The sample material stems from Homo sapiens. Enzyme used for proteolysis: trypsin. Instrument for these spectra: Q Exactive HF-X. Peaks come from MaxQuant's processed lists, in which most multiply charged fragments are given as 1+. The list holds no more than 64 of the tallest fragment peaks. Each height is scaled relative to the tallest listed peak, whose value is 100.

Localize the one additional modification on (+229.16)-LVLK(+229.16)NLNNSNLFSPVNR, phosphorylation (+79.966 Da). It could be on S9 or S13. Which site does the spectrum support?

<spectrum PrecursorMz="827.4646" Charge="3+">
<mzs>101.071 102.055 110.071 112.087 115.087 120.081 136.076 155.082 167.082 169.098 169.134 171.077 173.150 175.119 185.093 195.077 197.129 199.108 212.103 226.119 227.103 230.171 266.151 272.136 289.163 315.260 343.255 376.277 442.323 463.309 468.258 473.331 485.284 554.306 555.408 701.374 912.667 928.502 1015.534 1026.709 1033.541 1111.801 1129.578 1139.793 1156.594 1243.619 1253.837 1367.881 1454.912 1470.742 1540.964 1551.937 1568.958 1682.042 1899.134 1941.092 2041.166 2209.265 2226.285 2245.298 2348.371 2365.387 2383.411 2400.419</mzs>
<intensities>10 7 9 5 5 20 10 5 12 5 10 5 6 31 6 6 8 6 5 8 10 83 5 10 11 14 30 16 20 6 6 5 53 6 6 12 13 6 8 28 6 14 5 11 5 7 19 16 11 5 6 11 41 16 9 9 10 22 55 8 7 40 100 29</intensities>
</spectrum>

ion(s): b9 at 1454.912, b10 at 1568.958 and b11 at 1682.042 | fits: S13 | does not fit: S9. Site assignment: S13 ((+229.16)-LVLK(+229.16)NLNNSNLFS(+79.97)PVNR).

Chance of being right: 99%
Marked peaks: {"imm R-NH3": 112.09, "imm F": 120.08, "internal-PV-CO": 169.13, "y1": 175.12, "internal-PV": 197.13, "cleaved tag": 230.17, "y2-NH3": 272.14, "y2": 289.16, "a1": 315.26, "b1": 343.26, "b2": 442.32, "y4-NH3": 468.26, "y4": 485.28, "y5-H3PO4": 554.31, "b3": 555.41, "y6-H3PO4": 701.37, "b4": 912.67, "y8-H3PO4": 928.50, "y9-H3PO4": 1015.53, "b5": 1026.71, "a6": 1111.80, "y10-H3PO4": 1129.58, "b6": 1139.79, "y11-H3PO4": 1243.62, "b7": 1253.84, "b8": 1367.88, "b9": 1454.91, "y13-H3PO4": 1470.74, "a10": 1540.96, "b10-NH3": 1551.94, "b10": 1568.96, "b11": 1682.04, "y15-H3PO4": 1941.09}